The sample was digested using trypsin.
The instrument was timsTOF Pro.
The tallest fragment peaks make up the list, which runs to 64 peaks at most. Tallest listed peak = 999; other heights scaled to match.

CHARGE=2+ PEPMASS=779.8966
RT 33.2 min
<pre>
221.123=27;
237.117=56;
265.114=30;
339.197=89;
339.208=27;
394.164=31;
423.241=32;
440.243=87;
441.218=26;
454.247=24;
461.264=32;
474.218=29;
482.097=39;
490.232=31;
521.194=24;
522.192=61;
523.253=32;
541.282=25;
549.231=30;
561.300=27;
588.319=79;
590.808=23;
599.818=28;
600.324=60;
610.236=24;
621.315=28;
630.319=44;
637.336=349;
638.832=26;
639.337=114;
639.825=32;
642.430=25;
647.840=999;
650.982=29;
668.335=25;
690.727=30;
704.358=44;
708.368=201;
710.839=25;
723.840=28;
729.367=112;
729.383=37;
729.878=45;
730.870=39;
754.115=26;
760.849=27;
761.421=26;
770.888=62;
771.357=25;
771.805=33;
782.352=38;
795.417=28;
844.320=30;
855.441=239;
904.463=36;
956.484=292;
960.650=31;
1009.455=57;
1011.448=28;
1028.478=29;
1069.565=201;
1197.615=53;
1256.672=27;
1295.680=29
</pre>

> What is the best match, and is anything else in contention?
TYPQLTFAPVHER
Probability: 99%

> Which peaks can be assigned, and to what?
m/z 441.218: y3
m/z 637.336: y5
m/z 708.368: y6
m/z 855.441: y7
m/z 956.484: y8
m/z 1069.565: y9
m/z 1197.615: y10
m/z 647.840: y11++
m/z 729.383: y12++
m/z 265.114: b2
m/z 490.232: b4
m/z 704.358: b6
m/z 523.253: y4-NH3
m/z 590.808: y10-NH3++
m/z 638.832: y11-H2O++
m/z 639.337: y11-NH3++
m/z 904.463: b8-H2O
m/z 237.117: a2
m/z 770.888: prec-H2O++
m/z 339.197: internal PQL
m/z 440.243: internal PQLT
m/z 729.878: y12++ M+1

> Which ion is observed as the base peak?
The peak at m/z 647.840 is assigned to y11++, which represents the last 11 residues (PQLTFAPVHER), charge 2+.